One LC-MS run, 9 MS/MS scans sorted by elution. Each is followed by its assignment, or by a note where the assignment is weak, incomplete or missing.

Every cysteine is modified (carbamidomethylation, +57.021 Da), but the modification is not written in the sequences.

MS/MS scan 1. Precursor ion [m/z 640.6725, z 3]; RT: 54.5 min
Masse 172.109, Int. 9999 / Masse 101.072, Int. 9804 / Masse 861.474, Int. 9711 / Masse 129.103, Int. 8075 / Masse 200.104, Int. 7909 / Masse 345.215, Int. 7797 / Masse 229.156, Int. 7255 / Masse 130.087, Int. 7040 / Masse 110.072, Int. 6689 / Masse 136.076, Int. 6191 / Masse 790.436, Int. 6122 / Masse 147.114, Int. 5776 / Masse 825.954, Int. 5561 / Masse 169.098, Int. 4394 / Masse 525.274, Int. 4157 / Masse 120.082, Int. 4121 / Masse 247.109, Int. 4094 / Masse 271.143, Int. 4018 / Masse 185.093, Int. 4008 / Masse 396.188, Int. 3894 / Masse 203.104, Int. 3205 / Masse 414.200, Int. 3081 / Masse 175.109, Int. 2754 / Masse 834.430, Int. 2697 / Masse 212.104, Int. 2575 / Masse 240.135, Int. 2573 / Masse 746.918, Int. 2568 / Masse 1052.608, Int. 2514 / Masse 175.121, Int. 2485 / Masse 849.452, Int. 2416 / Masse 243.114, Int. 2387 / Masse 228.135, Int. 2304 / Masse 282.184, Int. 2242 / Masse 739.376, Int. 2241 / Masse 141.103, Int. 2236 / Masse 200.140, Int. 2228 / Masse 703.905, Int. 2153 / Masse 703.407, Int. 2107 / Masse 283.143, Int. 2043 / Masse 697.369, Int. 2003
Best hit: TTNPALAAAQASHNNIPTK
Reliability: low, 60%
Peak annotations:
147.114: y1
345.215: y3
203.104: b2
414.200: b4
129.103: y1-H2O
130.087: y1-NH3
185.093: b2-H2O
396.188: b4-H2O
175.109: a2
101.072: Q immonium
110.072: H immonium

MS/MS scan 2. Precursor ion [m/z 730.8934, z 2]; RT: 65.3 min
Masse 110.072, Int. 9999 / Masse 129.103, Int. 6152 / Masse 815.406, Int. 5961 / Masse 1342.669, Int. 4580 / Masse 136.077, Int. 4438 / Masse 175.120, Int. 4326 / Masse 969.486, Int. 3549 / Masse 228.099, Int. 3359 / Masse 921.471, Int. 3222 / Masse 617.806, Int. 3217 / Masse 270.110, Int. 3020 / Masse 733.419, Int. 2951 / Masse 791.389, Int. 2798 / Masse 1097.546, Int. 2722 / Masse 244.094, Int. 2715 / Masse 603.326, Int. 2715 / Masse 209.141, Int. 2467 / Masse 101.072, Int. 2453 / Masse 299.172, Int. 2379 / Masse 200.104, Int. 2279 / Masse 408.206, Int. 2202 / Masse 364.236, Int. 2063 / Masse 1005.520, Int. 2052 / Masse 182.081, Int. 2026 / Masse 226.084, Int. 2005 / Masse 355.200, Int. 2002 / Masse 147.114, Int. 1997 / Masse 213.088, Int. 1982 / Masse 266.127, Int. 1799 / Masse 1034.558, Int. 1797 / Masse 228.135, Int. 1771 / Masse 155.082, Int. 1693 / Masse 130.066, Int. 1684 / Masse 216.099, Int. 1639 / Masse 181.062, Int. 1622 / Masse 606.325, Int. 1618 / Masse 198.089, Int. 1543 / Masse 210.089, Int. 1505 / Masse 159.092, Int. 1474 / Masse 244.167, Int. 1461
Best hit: QAVQLSLDSGSTVR
Reliability: high, 90%
Modified residues: none | Elemental formula: C60H105N19O23 | Theoretical neutral mass: 1459.7631 Da | Organism: Candida albicans
Peak annotations:
175.120: y1
606.325: y6
921.471: y9
1034.558: y10
200.104: b2
299.172: b3
101.072: a1

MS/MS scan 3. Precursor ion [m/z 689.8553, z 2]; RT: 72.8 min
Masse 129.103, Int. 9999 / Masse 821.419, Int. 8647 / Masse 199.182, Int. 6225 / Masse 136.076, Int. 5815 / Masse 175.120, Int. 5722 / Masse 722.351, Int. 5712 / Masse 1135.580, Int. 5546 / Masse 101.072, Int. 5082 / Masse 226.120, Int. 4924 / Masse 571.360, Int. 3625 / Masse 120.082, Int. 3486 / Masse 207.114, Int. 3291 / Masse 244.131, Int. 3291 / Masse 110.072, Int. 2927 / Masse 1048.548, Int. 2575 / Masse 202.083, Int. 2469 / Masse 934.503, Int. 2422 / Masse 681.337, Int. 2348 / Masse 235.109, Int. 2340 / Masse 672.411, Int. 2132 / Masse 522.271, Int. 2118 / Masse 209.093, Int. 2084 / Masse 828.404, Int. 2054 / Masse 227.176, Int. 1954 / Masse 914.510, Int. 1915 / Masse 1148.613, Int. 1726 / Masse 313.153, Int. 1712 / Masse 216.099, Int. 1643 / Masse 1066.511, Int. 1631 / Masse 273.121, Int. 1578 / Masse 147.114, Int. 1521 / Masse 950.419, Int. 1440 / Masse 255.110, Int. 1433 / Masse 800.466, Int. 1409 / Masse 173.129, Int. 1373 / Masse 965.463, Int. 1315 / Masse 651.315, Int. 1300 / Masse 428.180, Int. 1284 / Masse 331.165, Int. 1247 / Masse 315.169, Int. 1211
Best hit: DKSNIVAEFAER
Reliability: very high, 99%
Modified residues: none | Elemental formula: C59H95N17O21 | Theoretical neutral mass: 1377.6888 Da | Organism: Candida albicans
Peak annotations:
175.120: y1
522.271: y4
651.315: y5
722.351: y6
821.419: y7
934.503: y8
1048.548: y9
1135.580: y10
244.131: b2
331.165: b3
226.120: b2-H2O
313.153: b3-H2O
428.180: b4-NH3
681.337: p-NH3(2+)
202.083: internal-SN
315.169: internal-SNI
120.082: F immonium

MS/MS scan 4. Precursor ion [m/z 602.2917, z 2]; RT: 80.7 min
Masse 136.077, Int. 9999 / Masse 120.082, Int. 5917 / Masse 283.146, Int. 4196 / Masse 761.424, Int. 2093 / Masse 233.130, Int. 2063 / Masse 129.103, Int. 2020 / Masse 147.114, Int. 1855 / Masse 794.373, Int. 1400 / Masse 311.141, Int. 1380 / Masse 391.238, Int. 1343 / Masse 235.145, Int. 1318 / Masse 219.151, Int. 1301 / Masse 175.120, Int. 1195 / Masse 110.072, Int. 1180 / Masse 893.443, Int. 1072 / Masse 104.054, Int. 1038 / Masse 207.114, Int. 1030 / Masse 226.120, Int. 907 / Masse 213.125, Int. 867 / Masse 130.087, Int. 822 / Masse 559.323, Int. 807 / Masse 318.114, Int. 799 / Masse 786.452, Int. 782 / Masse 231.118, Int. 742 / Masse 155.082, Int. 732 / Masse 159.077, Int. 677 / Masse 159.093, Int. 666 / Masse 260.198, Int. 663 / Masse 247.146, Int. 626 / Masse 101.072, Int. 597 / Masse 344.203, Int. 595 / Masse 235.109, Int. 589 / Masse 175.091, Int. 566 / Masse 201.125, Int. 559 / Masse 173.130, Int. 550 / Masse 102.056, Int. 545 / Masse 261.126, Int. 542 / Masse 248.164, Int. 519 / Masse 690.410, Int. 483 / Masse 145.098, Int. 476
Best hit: YFVGFDDNVK
Reliability: high, 90%
Modified residues: none | Elemental formula: C57H78N12O17 | Theoretical neutral mass: 1202.5608 Da | Organism: Candida albicans
Peak annotations:
147.114: y1
794.373: y7
893.443: y8
311.141: b2
129.103: y1-H2O
130.087: y1-NH3
283.146: a2
219.151: internal-FV-CO
247.146: internal-FV
120.082: F immonium
136.077: Y immonium

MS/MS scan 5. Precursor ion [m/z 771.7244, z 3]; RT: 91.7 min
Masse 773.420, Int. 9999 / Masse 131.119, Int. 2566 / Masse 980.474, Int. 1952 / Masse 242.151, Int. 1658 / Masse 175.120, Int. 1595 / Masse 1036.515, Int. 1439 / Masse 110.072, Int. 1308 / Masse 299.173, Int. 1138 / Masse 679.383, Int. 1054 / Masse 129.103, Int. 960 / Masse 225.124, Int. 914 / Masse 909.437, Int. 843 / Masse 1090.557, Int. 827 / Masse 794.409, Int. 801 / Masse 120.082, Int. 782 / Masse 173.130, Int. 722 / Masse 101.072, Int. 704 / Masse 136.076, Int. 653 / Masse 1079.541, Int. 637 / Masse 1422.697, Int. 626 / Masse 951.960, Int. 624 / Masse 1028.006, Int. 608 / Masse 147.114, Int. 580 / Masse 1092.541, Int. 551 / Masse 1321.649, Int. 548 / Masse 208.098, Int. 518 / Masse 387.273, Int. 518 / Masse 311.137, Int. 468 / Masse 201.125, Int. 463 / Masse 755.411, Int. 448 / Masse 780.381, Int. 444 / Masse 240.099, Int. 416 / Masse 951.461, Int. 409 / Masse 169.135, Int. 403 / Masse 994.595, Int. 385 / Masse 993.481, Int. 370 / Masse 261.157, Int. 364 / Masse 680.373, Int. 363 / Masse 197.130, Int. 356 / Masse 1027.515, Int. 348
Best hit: LQGLLNDHTNQVADDYEIVR
Reliability: very high, 99%
Modified residues: none | Elemental formula: C99H157N29O35 | Theoretical neutral mass: 2312.1397 Da | Organism: Candida albicans
Peak annotations:
175.120: y1
387.273: y3
679.383: y5
794.409: y6
909.437: y7
980.474: y8
1079.541: y9
1321.649: y11
1422.697: y12
780.381: y13(2+)
951.461: y16(2+)
1036.515: y18(2+)
242.151: b2
299.173: b3
1027.515: y18-H2O(2+)
1028.006: y18-NH3(2+)
225.124: b2-NH3
101.072: Q immonium
110.072: H immonium
136.076: Y immonium
951.960: y16(2+) isotope

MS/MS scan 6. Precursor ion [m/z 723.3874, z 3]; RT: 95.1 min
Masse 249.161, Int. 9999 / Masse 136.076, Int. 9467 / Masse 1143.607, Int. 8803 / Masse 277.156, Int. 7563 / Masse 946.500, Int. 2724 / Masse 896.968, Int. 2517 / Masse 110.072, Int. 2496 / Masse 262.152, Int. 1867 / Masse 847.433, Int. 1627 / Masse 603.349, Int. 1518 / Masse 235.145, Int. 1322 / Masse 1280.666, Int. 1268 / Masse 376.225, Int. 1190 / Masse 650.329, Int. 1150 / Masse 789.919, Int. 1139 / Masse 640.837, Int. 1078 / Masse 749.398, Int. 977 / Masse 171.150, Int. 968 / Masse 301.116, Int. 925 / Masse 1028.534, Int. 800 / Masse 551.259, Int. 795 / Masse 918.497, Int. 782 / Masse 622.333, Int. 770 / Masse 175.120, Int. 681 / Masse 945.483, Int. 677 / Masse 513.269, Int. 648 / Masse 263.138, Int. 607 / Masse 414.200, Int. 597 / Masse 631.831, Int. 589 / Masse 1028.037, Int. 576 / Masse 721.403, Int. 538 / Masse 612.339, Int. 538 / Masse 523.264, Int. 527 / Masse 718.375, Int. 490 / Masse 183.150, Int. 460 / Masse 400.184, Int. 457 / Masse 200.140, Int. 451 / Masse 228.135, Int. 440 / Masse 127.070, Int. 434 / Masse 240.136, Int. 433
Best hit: IYVVDANLHPQTVDVIESR
Reliability: very high, 99%
Modified residues: none | Elemental formula: C96H154N26O31 | Theoretical neutral mass: 2167.1273 Da | Organism: Candida albicans
Peak annotations:
175.120: y1
262.152: y2
603.349: y5
718.375: y6
918.497: y8
1143.607: y10
1280.666: y11
640.837: y11(2+)
789.919: y14(2+)
847.433: y15(2+)
896.968: y16(2+)
946.500: y17(2+)
1028.037: y18(2+)
277.156: b2
376.225: b3
1028.534: y9-H2O
631.831: y11-H2O(2+)
945.483: b17-NH3(2+)
249.161: a2
200.140: internal-NL-CO
228.135: internal-NL
301.116: internal-DAN
400.184: internal-VDAN
414.200: internal-DANL
110.072: H immonium
136.076: Y immonium

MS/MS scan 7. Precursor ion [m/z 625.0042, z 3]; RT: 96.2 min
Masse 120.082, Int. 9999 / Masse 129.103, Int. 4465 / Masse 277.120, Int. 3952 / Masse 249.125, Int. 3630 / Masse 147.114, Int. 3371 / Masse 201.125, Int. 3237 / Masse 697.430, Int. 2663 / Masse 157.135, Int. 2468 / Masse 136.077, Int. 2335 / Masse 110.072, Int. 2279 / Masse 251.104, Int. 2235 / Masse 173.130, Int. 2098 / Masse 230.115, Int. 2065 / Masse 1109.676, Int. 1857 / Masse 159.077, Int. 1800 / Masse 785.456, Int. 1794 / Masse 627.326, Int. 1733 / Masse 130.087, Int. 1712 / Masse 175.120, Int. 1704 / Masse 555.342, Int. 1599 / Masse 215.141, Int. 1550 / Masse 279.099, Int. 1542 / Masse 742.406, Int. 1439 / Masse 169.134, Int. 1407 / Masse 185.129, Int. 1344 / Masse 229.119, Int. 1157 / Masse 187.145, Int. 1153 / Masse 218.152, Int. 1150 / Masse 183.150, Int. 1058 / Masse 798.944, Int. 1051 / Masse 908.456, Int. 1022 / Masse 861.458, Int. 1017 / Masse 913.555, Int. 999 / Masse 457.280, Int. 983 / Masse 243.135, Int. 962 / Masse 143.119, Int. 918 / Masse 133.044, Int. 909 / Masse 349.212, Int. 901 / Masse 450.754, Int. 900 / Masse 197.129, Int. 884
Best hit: FEIMDGAPVKGETIPIR
Reliability: high, 90%
Modified residues: none | Elemental formula: C84H137N21O25S | Theoretical neutral mass: 1871.9815 Da | Organism: Candida albicans
Peak annotations:
175.120: y1
785.456: y7
913.555: y8
457.280: y8(2+)
1109.676: y10
555.342: y10(2+)
742.406: y14(2+)
798.944: y15(2+)
277.120: b2
249.125: a2
120.082: F immonium

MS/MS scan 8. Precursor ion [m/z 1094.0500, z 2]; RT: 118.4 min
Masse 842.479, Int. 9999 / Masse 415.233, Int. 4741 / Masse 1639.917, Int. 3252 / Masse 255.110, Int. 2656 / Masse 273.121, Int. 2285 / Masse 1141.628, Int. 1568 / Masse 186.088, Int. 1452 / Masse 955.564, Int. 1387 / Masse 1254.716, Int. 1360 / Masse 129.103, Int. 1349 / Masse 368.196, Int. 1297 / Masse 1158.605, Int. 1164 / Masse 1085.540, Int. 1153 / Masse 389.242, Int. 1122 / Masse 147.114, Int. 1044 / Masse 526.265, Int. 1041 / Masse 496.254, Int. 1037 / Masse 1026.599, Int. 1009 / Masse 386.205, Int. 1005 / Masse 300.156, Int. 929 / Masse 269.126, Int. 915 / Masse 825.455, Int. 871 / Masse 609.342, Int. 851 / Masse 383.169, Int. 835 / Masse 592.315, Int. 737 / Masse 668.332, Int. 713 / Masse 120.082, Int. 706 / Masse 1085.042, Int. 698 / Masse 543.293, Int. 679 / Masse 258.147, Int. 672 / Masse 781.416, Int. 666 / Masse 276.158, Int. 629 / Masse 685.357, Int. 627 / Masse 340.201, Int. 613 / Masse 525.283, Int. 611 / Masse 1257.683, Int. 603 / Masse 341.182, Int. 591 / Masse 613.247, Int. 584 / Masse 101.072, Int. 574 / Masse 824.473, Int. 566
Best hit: ECQNVFDHLDKVEAILEK
Reliability: low, 60%
Peak annotations:
147.114: y1
276.158: y2
389.242: y3
129.103: y1-H2O
258.147: y2-H2O
1026.599: y9-H2O
613.247: b5-H2O
1085.042: p-H2O(2+)
1085.540: p-NH3(2+)
101.072: Q immonium
120.082: F immonium

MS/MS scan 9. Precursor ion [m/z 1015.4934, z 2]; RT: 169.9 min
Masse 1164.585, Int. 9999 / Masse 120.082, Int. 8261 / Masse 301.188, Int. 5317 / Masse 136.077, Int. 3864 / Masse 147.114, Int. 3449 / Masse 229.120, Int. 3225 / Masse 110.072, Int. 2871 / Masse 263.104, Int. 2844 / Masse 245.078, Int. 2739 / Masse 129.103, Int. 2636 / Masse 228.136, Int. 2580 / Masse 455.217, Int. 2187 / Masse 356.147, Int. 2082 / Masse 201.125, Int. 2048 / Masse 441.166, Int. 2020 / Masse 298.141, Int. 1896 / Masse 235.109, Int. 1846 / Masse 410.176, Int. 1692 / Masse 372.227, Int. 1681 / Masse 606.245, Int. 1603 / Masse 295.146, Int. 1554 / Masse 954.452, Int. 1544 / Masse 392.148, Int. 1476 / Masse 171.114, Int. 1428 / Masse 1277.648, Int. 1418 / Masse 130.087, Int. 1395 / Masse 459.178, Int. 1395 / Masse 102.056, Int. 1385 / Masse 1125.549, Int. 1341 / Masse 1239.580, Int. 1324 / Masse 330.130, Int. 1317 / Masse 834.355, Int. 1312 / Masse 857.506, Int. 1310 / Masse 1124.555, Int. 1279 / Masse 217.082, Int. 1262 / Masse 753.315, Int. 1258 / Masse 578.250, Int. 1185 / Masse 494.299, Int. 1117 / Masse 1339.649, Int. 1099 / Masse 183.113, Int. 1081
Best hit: EDVDFFIPEEVSEYLAK
Reliability: high, 90%
Modified residues: none | Elemental formula: C94H136N18O32 | Theoretical neutral mass: 2028.9568 Da
Peak annotations:
147.114: y1
494.299: y4
1164.585: y10
245.078: b2
459.178: b4
606.245: b5
753.315: b6
129.103: y1-H2O
130.087: y1-NH3
201.125: y2-NH3
441.166: b4-H2O
102.056: a1
217.082: a2
578.250: a5
229.120: internal-EV
235.109: internal-DF-CO
263.104: internal-DF
295.146: internal-FF
330.130: internal-DVD
356.147: internal-PEE
410.176: internal-DFF
455.217: internal-PEEV
120.082: F immonium
136.077: Y immonium

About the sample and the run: The sample was sourced from Candida albicans. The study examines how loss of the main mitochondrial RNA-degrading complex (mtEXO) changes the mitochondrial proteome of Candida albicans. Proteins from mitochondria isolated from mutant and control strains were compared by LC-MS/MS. Sample conditions: material: isolated mitochondria; extract: FASP trypsin digest. The peptides come from proteins digested with trypsin. Which instrument and fragmentation? LTQ Orbitrap Elite and HCD.